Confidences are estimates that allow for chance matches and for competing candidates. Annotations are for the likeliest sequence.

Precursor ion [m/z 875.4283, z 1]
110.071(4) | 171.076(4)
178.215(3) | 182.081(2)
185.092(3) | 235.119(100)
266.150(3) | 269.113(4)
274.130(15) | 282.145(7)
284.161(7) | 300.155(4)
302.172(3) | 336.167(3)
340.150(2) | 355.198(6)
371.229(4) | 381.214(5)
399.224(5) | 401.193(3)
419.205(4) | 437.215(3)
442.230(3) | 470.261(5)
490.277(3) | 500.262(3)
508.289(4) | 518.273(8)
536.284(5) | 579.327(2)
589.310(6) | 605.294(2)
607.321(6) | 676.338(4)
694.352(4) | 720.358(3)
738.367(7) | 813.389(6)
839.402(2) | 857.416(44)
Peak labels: 182.08 (y1 +Y) | 269.11 (y2 +S) | 340.15 (y3 +A) | 738.37 (y7) | 235.12 (b2 +HP) | 336.17 (b3 +T) | 437.22 (b4 +T) | 536.28 (b5 +V) | 607.32 (b6 +A) | 694.35 (b7 +S) | 720.36 (y7-H2O) | 419.21 (b4-H2O) | 518.27 (b5-H2O) | 589.31 (b6-H2O) | 676.34 (b7-H2O) | 508.29 (a5) | 579.33 (a6) | 857.42 (precursor-H2O) | 282.15 (PTT-H2O internal) | 284.16 (TTV-H2O internal) | 300.16 (PTT internal) | 302.17 (TTV internal) | 399.22 (PTTV internal) | 470.26 (PTTVA internal) | 110.07 (H immonium)
Candidate: HPTTVASY
Confidence in the match: confident
PTMs: none; Molecular formula: C39H58N10O13; Theoretical neutral mass: 874.4185 Da; Intensity explained: 79%; Bonds covered: 7 of 7; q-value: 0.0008; Protein's organism: Homo sapiens; Stretches of unproven order: none

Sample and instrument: Organism(s): Homo sapiens. Sample details: extract: HLA-I bound peptides (immunoprecipitation). Note that the peptides were measured with no protease digestion. Instrument and fragmentation method: Orbitrap Fusion Lumos, HCD.